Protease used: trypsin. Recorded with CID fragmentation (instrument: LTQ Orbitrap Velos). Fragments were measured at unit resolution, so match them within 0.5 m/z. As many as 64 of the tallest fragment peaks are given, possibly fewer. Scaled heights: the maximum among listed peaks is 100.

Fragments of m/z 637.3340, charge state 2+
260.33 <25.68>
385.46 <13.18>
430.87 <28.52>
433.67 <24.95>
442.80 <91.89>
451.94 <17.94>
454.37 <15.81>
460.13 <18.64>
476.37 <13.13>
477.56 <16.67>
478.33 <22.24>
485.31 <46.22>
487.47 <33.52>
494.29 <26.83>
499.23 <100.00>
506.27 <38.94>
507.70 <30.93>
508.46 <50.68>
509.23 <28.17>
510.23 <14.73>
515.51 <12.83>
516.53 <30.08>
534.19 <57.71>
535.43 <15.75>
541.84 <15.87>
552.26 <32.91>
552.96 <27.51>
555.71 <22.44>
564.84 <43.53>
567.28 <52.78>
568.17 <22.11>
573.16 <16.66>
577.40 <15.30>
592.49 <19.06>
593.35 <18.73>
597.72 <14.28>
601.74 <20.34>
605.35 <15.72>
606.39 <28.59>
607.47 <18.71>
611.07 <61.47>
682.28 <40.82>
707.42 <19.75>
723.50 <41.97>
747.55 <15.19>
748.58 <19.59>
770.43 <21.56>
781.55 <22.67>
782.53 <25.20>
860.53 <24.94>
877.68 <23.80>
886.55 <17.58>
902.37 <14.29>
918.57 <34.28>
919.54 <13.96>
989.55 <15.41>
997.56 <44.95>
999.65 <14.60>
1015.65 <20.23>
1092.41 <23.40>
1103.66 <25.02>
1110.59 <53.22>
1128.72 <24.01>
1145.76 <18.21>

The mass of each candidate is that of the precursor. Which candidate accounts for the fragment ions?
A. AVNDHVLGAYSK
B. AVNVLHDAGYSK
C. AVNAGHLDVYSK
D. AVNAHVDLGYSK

Choice D (AVNAHVDLGYSK).

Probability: 0.90
Peak identities: y4+ = 454.37; y10++ = 552.26; y5+ = 567.28; y5+ 13C = 568.17; b6+ = 592.49; y11++ = 601.74; y6+ = 682.28; b7+ = 707.42; y7+ = 781.55; y8+ = 918.57; y8+ 13C = 919.54; y9+ = 989.55; y10+ = 1103.66